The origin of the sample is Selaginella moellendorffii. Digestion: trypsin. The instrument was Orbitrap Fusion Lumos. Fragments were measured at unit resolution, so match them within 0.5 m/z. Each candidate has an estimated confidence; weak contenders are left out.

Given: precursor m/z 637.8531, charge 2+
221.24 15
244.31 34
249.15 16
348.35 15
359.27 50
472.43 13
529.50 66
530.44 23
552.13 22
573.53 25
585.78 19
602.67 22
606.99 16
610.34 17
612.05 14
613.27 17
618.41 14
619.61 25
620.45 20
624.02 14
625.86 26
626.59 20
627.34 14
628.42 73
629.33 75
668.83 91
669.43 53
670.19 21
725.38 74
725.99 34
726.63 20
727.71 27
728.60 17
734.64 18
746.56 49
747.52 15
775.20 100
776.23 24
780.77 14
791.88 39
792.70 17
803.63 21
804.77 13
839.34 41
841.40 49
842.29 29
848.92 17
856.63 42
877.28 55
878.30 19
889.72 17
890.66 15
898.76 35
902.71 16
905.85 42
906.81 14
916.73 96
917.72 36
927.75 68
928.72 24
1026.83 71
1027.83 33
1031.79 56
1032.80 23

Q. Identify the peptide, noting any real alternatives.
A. TFVAEVVGLDPK, probability 99%

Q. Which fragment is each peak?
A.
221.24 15 a2
244.31 34 y2
249.15 16 b2
348.35 15 b3
359.27 50 y3
472.43 13 y4
529.50 66 y5
530.44 23 unassigned
552.13 22 unassigned
573.53 25 unassigned
585.78 19 unassigned
602.67 22 unassigned
606.99 16 unassigned
610.34 17 unassigned
612.05 14 unassigned
613.27 17 unassigned
618.41 14 unassigned
619.61 25 unassigned
620.45 20 unassigned
624.02 14 unassigned
625.86 26 unassigned
626.59 20 unassigned
627.34 14 unassigned
628.42 73 y6
629.33 75 parent-H2O 2+
668.83 91 unassigned
669.43 53 unassigned
670.19 21 unassigned
725.38 74 unassigned
725.99 34 unassigned
726.63 20 unassigned
727.71 27 y7
728.60 17 unassigned
734.64 18 unassigned
746.56 49 b7
747.52 15 b7 M+1
775.20 100 unassigned
776.23 24 unassigned
780.77 14 unassigned
791.88 39 unassigned
792.70 17 unassigned
803.63 21 b8
804.77 13 b8 M+1
839.34 41 unassigned
841.40 49 unassigned
842.29 29 unassigned
848.92 17 unassigned
856.63 42 y8
877.28 55 unassigned
878.30 19 unassigned
889.72 17 unassigned
890.66 15 unassigned
898.76 35 unassigned
902.71 16 unassigned
905.85 42 unassigned
906.81 14 unassigned
916.73 96 b9
917.72 36 b9 M+1
927.75 68 y9
928.72 24 y9 M+1
1026.83 71 y10
1027.83 33 y10 M+1
1031.79 56 b10
1032.80 23 b10 M+1

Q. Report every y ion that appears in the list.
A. y2, y3, y4, y5, y6, y7, y8, y9 and y10.

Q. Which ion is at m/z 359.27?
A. The signal at m/z 359.27 is annotated y3: the last 3 residues (DPK), charge 1+.

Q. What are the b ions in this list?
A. b2, b3, b7, b8, b9 and b10.

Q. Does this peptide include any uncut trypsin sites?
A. No missed cleavages.